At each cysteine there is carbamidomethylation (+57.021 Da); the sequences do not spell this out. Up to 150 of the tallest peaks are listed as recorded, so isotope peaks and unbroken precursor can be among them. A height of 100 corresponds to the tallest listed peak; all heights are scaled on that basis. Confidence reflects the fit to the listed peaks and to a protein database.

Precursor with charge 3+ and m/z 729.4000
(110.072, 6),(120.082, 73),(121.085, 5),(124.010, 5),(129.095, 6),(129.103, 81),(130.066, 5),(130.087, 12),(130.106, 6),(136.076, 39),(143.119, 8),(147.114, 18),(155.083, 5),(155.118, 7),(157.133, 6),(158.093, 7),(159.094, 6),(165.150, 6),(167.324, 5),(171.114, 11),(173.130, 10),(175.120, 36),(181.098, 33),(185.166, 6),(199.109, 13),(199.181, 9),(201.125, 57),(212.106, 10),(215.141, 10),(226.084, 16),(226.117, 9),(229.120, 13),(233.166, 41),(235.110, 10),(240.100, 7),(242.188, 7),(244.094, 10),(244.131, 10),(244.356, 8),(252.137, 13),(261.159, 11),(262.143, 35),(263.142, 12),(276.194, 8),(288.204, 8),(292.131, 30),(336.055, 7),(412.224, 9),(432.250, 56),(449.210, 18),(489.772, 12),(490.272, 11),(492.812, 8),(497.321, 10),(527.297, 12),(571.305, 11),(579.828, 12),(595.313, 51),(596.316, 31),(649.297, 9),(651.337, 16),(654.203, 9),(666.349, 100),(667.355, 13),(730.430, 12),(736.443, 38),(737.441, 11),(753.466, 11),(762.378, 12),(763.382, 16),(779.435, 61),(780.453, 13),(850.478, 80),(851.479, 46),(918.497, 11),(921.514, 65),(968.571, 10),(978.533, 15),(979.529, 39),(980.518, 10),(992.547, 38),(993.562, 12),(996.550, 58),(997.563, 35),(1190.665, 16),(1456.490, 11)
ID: [Carbamyl]-N[Deamidated]VLRIINEPTAAAIAYGLDK
Probability correct: 99%
Calculated mass: 2185.1743 Da | Bond coverage: 12 of 19 | Observed mass: 2185.178 Da | Residues whose order the peaks leave open: N1-R4, N7-E8, P9-T10, G17-L18
Identified fragments: 129.103 [y1-H2O] | 130.087 [y1-NH3] | 130.106 [y1-H2O isotope] | 136.076 [imm(Y)] | 143.119 [internal GL-CO] | 147.114 [y1] | 171.114 [internal GL] | 181.098 [internal PT-H2O] | 199.109 [internal PT] | 201.125 [internal LD-CO] | 226.084 [internal NE-H2O] | 229.120 [internal LD] | 235.110 [internal AY] | 240.100 [b2-H2O] | 244.094 [internal NE] | 244.131 [y2-H2O] | 262.143 [y2] | 292.131 [internal AYG] | 412.224 [internal PTAAA] | 432.250 [y4] | 449.210 [internal YGLD] | 489.772 [b8-H2O++] | 490.272 [b8-H2O++ isotope] | 497.321 [internal RIIN] | 527.297 [b4] | 595.313 [y5] | 596.316 [y5 isotope] | 651.337 [y13-H2O++] | 666.349 [y6] | 667.355 [y6 isotope] | 736.443 [b6-NH3] | 737.441 [b6-NH3 isotope] | 753.466 [b6] | 779.435 [y7] | 850.478 [y8] | 851.479 [y8 isotope] | 921.514 [y9] | 978.533 [b8-H2O] | 979.529 [b8-NH3] | 992.547 [y10] | 996.550 [b8] | 1190.665 [y12]

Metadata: Origin (species): Homo sapiens. Fragmentation method: HCD.